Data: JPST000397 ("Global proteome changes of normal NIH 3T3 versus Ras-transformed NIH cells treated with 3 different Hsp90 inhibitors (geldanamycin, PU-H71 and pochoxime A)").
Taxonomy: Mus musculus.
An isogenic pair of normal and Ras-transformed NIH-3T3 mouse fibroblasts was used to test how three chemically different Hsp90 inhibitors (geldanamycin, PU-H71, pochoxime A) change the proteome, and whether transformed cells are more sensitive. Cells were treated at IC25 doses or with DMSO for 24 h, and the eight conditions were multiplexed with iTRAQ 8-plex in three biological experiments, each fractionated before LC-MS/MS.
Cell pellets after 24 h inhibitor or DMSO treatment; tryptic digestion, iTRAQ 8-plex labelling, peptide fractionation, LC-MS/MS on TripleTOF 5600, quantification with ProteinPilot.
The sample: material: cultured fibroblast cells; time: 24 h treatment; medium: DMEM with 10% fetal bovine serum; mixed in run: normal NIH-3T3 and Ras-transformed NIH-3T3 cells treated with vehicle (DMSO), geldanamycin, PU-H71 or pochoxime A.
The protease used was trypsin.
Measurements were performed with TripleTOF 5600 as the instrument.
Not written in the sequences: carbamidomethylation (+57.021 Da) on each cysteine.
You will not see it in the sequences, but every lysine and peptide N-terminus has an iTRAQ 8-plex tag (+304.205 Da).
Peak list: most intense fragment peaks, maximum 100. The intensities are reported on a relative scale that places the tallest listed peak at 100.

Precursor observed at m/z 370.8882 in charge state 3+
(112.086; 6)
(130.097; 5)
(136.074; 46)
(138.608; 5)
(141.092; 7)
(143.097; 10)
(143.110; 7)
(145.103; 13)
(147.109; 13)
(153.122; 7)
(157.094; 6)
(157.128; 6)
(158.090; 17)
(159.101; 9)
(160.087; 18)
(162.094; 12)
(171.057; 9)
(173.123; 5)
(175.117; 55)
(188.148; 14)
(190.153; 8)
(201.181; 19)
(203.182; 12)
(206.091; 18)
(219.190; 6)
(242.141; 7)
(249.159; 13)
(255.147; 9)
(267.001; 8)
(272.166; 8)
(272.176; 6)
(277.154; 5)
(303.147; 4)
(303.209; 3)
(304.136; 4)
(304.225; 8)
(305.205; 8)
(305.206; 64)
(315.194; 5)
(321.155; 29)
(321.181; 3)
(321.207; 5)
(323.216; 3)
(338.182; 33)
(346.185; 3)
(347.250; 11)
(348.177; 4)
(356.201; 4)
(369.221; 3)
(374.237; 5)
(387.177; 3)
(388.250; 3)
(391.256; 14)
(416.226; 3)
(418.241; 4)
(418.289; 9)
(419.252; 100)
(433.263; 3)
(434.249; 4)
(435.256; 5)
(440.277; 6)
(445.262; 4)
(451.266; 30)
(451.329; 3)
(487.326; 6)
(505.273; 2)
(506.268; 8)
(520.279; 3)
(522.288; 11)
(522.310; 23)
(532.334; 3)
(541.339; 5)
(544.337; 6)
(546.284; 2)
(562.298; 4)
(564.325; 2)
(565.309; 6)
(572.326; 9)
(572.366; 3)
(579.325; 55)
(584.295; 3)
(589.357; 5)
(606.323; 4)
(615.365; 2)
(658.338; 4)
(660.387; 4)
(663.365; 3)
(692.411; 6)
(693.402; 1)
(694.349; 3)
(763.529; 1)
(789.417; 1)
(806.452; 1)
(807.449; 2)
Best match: NLGALYR
Est. probability: 99%
Molecular formula: C43[13C]7H83N14[15N]O13
Bond coverage: 6 of 6
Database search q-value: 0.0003
Measured neutral mass: 1109.643 Da
Order not shown by the fragments: none
Peak identities:
419.252  b1
175.117  y1
579.325  y5
136.074  Imm-Y
338.182  y2
451.266  y3
321.155  y2-17
522.310  y4
158.090  y1-17
391.256  a1
249.159  int(LY-28)
572.326  b3-17
692.411  y6
112.086  Imm-R-17
589.357  b3
277.154  int(LY)
660.387  b4
562.298  y5-17
532.334  b2
505.273  y4-17